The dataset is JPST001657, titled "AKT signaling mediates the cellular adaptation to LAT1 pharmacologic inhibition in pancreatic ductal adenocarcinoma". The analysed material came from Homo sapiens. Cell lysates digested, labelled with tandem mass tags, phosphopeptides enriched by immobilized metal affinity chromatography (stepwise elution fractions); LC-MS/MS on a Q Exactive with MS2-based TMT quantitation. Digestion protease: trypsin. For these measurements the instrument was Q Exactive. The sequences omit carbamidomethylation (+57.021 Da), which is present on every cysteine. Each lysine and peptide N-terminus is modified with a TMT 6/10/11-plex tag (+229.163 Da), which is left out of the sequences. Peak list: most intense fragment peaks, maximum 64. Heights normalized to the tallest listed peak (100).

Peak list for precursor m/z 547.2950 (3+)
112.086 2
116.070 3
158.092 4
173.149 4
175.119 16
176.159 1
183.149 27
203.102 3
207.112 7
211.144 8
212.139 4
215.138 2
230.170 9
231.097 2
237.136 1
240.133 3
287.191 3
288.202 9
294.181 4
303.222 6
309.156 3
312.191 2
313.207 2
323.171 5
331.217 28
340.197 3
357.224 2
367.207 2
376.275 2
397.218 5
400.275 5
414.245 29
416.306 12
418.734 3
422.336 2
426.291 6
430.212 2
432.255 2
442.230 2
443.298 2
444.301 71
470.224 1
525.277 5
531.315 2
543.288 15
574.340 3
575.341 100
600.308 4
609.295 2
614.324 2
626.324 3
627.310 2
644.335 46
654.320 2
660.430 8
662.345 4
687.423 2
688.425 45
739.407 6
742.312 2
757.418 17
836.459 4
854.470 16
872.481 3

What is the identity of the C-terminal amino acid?
Arginine, R.

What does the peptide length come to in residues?
Its length is 12 residues.

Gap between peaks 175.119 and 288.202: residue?
The gap is 113.083, which matches leucine or isoleucine (L/I), residue mass 113.084.

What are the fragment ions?
175.119 is y1; 288.202 is y2; 742.312 is y6; 331.217 is b1; 444.301 is b2; 575.341 is b3; 688.425 is b4; 158.092 is y1-NH3; 357.224 is y3-H3PO4; 414.245 is y4-H3PO4; 543.288 is y5-H3PO4; 644.335 is y6-H3PO4; 757.418 is y7-H3PO4; 854.470 is y8-H3PO4; 426.291 is b2-H2O; 303.222 is a1; 416.306 is a2; 660.430 is a4; 183.149 is int(LP-CO); 203.102 is int(TE-CO); 211.144 is int(LP); 215.138 is int(LT); 231.097 is int(TE); 294.181 is int(PLT-H2O); 312.191 is int(PLT); 112.086 is imm R-NH3; 230.170 is whole tag

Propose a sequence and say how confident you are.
{"TLMLPLTEGS[Phospho]LR": "95%"}

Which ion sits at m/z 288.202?
m/z 288.202 represents y2, namely the last 2 residues (LR), charge 1+.

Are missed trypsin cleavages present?
Zero missed sites.

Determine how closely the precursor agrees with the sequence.
Error in ppm: +0.8 (calculated m/z 547.2946).